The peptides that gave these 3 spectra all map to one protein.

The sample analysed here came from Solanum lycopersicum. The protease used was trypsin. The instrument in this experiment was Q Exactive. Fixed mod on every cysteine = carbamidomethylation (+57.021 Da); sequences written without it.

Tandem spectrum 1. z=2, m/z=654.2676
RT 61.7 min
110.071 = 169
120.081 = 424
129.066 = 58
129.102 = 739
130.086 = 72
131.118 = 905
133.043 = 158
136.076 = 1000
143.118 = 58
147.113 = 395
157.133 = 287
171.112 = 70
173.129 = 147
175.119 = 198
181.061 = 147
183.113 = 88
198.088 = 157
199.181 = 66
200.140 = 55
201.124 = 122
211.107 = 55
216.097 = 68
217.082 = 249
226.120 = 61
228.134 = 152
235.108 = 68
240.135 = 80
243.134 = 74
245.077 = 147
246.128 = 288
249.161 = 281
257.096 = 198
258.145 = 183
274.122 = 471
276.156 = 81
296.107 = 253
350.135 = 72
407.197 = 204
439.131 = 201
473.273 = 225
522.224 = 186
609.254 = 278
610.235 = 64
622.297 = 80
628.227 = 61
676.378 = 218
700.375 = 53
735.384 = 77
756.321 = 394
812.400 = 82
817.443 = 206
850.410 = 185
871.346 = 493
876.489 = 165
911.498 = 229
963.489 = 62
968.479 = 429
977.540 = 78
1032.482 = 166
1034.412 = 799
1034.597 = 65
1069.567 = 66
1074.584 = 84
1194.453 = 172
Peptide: LCYDFSDMEK
Certainty: confident
Annotated peaks:
136.076	Y immonium
1034.412	y8
129.102	y1-18
871.346	y7
274.122	b2
120.081	F immonium
147.113	y1
756.321	y6
246.128	a2
609.254	y5
407.197	y3
439.131	int. CYD
522.224	y4
258.145	y2-18
1194.453	y9
133.043	C(cam) immonium
276.156	y2
130.086	y1-17
350.135	int. DFS
235.108	int. FS

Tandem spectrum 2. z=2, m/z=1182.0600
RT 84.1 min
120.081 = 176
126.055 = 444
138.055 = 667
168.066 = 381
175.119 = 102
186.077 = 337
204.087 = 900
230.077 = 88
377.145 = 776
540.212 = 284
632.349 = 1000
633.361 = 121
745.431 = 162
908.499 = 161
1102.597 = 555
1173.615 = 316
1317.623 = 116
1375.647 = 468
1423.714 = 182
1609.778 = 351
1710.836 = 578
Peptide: NDFYITGESYAGHYIPAFAAR
Certainty: confident
Annotated peaks:
632.349	y6
377.145	b3
1710.836	y16
1609.778	y15
1173.615	y11
540.212	b4
1423.714	y13
120.081	F immonium
745.431	y7
908.499	y8
175.119	y1
230.077	b2

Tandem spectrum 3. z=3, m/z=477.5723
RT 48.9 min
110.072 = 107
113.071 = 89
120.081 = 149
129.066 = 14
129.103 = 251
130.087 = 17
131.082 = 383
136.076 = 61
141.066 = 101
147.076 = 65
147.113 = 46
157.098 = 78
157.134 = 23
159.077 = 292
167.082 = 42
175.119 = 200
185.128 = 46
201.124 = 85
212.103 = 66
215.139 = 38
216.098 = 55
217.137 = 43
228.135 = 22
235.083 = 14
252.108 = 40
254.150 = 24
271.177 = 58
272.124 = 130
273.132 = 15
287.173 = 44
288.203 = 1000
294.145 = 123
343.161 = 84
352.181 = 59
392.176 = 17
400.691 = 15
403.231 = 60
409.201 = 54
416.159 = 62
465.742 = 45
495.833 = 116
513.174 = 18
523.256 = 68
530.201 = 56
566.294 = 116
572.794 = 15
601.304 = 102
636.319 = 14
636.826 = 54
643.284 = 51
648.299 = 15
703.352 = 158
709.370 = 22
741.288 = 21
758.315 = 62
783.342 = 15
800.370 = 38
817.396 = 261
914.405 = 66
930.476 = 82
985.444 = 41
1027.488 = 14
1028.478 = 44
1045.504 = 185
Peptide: ASAGVDINHYDIR
Certainty: confident
Annotated peaks:
288.203	y2
131.082	a2
159.077	b2
817.396	y6
129.103	int. GV-28
175.119	y1
1045.504	y8
703.352	y5
272.124	int. GVD
566.294	y4
110.072	H immonium
601.304	y10(2+)
141.066	b2-18
343.161	int. DIN
930.476	y7
157.098	int. GV
523.256	y8(2+)
212.103	b3-18
416.159	int. HYD
136.076	Y immonium
403.231	y3
352.181	y5(2+)
271.177	y2-17
530.201	int. NHYD
216.098	int. SAG
409.201	y6(2+)
636.826	y11(2+)
465.742	y7(2+)
1028.478	b10
252.108	int. NH
800.370	y6-17
228.135	int. IN
400.691	y6-17(2+)
572.794	y9(2+)
129.066	int. AG
1027.488	y8-18

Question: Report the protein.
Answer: Carboxypeptidase (A0A3Q7IQ51).

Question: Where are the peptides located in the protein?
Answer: NDFYITGESYAGHYIPAFAAR (310-330), ASAGVDINHYDIR (420-432), LCYDFSDMEK (439-448).

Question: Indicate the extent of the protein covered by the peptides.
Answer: They account for 44 of the protein's 600 residues (7%).